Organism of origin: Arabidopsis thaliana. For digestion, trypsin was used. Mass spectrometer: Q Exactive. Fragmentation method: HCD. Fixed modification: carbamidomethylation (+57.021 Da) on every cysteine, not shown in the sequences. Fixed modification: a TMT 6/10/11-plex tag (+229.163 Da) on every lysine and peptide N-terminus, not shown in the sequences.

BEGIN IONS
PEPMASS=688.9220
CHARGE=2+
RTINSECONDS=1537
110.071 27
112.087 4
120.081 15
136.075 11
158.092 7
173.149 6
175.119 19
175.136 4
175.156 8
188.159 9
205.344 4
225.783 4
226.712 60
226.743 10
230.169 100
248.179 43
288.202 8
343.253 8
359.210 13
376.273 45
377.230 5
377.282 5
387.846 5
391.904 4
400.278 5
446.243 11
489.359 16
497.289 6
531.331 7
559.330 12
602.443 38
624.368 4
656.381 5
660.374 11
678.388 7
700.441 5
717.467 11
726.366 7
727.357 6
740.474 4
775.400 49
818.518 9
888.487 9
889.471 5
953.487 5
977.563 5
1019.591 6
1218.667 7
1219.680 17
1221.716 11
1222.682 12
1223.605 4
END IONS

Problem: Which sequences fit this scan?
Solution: {"ESITN(+0.98)IIK": "high, 99%"}

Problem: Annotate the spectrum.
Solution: 230.169 intact tag, 359.210 b1, 376.273 y1, 377.282 y1 isotope, 446.243 b2, 489.359 y2, 531.331 a3, 559.330 b3, 602.443 y3, 660.374 b4, 700.441 y4-NH3, 717.467 y4, 775.400 b5, 818.518 y5, 888.487 b6

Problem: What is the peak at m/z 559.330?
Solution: The m/z 559.330 peak is b3, meaning the first 3 residues (ESI), charge 1+.

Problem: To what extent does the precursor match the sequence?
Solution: Expected m/z 688.9237; deviation -2.5 ppm.